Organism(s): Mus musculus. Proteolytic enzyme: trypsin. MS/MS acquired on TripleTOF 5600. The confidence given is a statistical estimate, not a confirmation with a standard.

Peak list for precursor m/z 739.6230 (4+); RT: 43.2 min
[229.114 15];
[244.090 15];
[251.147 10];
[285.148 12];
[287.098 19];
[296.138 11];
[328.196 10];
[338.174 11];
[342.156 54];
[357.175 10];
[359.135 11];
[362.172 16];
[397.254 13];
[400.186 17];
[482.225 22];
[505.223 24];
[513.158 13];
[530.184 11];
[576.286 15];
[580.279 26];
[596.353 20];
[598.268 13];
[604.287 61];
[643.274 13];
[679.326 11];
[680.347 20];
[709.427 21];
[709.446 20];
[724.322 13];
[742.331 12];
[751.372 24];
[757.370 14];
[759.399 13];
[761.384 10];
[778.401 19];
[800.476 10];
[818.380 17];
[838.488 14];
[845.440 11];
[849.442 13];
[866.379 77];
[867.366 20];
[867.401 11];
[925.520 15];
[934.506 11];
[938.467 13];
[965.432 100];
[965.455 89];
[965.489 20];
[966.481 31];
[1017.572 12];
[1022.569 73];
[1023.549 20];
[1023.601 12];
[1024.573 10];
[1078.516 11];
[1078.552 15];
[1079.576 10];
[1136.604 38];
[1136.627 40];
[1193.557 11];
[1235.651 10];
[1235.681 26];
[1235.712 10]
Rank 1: GHFYVFDVLDQDGNIVNPSEIQAHLK (0.99)
Elemental formula: C134H199N35O41
Monoisotopic mass: 2954.4563 Da
Cleavages seen: 15 of 25
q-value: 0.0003
Source protein: Carnitine O-palmitoyltransferase 2, mitochondrial (Cpt2, P52825)
Location: 249-274
Taxon: Mus musculus
Precursor neutral mass: 2954.463 Da
Residues whose order the peaks leave open: G1-F3, F6-D7, Q11-I15, Q22-A23, H24-K26
Identified fragments:
287.10 → internal DGN
342.16 → b3+
357.18 → internal LDQ
362.17 → internal VFD
397.25 → y3+
400.19 → internal DGNI
505.22 → b4+
596.35 → y5+
604.29 → b5+
709.43 → y6+
838.49 → y7+
866.38 → b7+
925.52 → y8+
965.46 → b8+
1022.57 → y9+
1078.55 → b9+
1136.60 → y10+
1193.56 → b10+
1235.68 → y11+